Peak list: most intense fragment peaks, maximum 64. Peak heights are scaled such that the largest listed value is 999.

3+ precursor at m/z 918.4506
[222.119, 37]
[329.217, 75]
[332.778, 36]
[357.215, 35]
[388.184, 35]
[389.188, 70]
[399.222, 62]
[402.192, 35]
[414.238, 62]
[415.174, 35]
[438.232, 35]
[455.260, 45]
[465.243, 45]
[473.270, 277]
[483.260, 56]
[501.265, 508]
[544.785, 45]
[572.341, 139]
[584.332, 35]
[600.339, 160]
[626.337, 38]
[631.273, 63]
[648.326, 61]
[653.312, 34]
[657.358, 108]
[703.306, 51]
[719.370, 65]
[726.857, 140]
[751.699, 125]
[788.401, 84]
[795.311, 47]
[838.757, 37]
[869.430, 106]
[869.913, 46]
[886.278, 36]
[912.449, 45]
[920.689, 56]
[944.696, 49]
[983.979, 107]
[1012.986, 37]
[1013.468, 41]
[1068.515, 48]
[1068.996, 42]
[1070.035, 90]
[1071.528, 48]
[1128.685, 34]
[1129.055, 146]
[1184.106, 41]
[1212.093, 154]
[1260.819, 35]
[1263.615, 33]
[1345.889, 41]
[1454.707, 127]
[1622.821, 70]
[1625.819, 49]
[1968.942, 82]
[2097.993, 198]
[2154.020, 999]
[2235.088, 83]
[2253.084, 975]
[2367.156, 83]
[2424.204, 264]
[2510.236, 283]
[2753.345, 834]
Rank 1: SGVSGIVGMEVDGLPFHNTHAEMIQK
Reliability: 99%
Modifications: none
Formula: C119H189N33O38S2
Calculated mass: 2752.3313 Da
Explained intensity: 66%
Protein: D-glutamate cyclase, mitochondrial (DGLUCY, Q7Z3D6)
Location: 582-607
Peaks accounted for: 2154.020 is y19; 2253.084 is y20; 2753.345 is p; 501.265 is b6; 2510.236 is y23; 473.270 is a6; 600.339 is b7; 1212.093 is y22++; 726.857 is y12++; 572.341 is a7; 657.358 is b8; 869.430 is y15++; 788.401 is b9; 2235.088 is b22; 1622.821 is y14; 719.370 is y6; 483.260 is b6-H2O; 1068.515 is y19-H2O++; 1071.528 is y9; 912.449 is p-H2O+++; 1068.996 is y19-NH3++; 388.184 is b5; 357.215 is VSGI internal

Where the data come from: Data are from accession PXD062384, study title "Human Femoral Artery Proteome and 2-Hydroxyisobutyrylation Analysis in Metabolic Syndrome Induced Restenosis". This one is from Homo sapiens. Protein cleavage by trypsin. Data acquired on timsTOF Pro. The peak lists were processed by MaxQuant, which moves fragments of known charge to their 1+ m/z.